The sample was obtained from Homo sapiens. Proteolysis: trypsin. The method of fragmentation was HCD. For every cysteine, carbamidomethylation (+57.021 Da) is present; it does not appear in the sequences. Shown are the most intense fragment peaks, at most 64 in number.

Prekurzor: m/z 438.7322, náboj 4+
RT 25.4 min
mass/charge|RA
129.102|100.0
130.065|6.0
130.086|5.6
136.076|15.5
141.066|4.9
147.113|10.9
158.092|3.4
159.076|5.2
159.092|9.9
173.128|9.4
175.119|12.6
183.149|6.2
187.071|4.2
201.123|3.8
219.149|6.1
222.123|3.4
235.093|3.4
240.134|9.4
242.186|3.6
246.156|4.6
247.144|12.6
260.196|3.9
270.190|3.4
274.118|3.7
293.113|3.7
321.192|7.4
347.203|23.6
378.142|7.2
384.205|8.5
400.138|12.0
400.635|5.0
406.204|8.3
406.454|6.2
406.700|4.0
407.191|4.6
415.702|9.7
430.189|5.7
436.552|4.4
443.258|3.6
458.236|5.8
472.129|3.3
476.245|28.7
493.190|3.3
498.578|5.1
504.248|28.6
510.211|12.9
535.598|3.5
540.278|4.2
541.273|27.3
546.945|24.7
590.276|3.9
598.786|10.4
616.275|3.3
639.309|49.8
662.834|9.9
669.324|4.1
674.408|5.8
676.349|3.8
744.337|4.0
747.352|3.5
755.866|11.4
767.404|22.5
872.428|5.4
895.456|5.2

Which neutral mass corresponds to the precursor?
1750.900 Da [(m/z − 1.00728) × 4].

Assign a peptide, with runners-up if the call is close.
IKGEKDWQKYETAR (very strong)

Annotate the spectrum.
y(1) +R = 175.119, y(2) +A = 246.156, y(3) +T = 347.203, y(4) +E = 476.245, y(5) +Y = 639.309, y(6) +K = 767.404, y(6)++ = 384.205, y(7) +Q = 895.456, y(8)++ +W = 541.273, y(9)++ +D = 598.786, y(10)++ +K = 662.834, y(12)++ +GE = 755.866, y(12)+++ = 504.248, y(13)+++ +K = 546.945, b(2) +IK = 242.186, y(1)-NH3 = 158.092, y(4)-H2O = 458.236, y(9)-NH3++ = 590.276, y(12)-NH3++ = 747.352, internal GE-CO = 159.076, internal GE = 187.071, internal YE = 293.113, internal KGEK = 443.258, immonium Y = 136.076, immonium W = 159.092